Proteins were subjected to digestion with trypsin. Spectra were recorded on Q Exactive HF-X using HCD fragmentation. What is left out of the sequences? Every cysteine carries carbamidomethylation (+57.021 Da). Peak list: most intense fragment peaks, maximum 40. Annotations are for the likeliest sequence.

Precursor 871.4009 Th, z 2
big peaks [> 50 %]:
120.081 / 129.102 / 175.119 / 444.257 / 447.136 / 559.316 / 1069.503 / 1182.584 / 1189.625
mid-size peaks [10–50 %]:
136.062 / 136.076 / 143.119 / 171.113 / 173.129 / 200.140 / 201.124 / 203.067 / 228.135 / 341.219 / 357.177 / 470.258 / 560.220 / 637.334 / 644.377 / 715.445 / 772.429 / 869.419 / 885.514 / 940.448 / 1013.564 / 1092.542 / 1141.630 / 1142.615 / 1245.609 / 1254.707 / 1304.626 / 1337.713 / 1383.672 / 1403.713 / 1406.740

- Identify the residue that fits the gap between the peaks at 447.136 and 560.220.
  The peaks are 113.084 apart, matching leucine or isoleucine (L/I) with residue mass 113.084.

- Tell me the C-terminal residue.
  Arginine [R].

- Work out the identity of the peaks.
  immonium Y = 136.08; y1 = 175.12; b2 = 203.07; b4 = 447.14; b5 = 560.22; y5 = 637.33; y7 = 869.42; y8 = 940.45; y9 = 1069.50; y10 = 1182.58

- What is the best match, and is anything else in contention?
  SDEDIIEATMGELYR - confident
Apparently also in the isolation window: SISSLLQQLQSLPTAR (2+), giving b2 = 201.12; y4 = 444.26; y6 = 644.38; y7 = 772.43; y8 = 885.51; y10 = 1141.63